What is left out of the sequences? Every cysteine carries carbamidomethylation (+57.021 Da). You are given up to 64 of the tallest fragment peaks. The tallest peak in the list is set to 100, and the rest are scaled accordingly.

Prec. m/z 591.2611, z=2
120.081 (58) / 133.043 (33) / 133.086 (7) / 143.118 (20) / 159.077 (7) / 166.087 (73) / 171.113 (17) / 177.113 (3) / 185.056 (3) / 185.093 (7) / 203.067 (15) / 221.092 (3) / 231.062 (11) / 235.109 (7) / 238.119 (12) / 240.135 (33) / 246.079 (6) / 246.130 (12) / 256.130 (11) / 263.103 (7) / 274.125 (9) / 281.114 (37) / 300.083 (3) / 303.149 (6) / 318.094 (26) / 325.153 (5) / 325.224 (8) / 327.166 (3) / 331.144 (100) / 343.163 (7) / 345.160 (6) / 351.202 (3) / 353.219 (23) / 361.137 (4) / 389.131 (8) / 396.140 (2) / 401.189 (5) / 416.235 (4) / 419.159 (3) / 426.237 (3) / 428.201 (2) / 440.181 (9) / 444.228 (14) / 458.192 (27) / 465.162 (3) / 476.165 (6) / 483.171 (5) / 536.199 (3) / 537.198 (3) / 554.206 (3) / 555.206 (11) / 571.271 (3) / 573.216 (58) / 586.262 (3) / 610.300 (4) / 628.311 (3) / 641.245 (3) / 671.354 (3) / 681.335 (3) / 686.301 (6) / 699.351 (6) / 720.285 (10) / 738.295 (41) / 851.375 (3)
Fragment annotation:
m/z 331.144: b3
m/z 166.087: y1
m/z 120.081: imm. F
m/z 573.216: int(PSASDD)
m/z 738.295: y7
m/z 281.114: y2
m/z 133.043: imm. C(cam)
m/z 458.192: int(PSASD)
m/z 318.094: int(SDD)
m/z 143.118: a2
m/z 171.113: b2
m/z 203.067: int(SD)
m/z 444.228: b4
m/z 238.119: int(PSA-H2O)
m/z 246.130: int(CL-CO)
m/z 256.130: int(PSA)
m/z 231.062: int(DD)
m/z 720.285: y7-H2O
m/z 274.125: int(CL)
m/z 389.131: int(ASDD)
m/z 343.163: int(PSAS)
m/z 263.103: y2-H2O
m/z 185.093: int(PS)
m/z 159.077: int(SA)
m/z 699.351: b7
m/z 303.149: a3
m/z 483.171: y4
m/z 416.235: a4
m/z 361.137: int(SASD)
m/z 610.300: b6-H2O
m/z 300.083: int(SDD-H2O)
m/z 671.354: a7
m/z 465.162: y4-H2O
m/z 628.311: b6
m/z 851.375: y8
m/z 185.056: int(SD-H2O)
m/z 681.335: b7-H2O
m/z 641.245: y6
m/z 554.206: y5
m/z 536.199: y5-H2O
m/z 396.140: y3
Candidates, best first:
- AVCLPSASDDF	confident, 99%
Precursor error: +0.5 ppm
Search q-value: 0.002
Protein: Chymotrypsinogen A (P00766)
Residues whose order the peaks leave open: A1-V2

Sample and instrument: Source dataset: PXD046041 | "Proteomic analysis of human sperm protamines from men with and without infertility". The origin of the sample is Homo sapiens. Sample conditions: material: sperm; extract: acid-extracted protamines, gel bands of protamine 1 and 2. The sample was digested using chymotrypsin. Instrument | Orbitrap Fusion Lumos.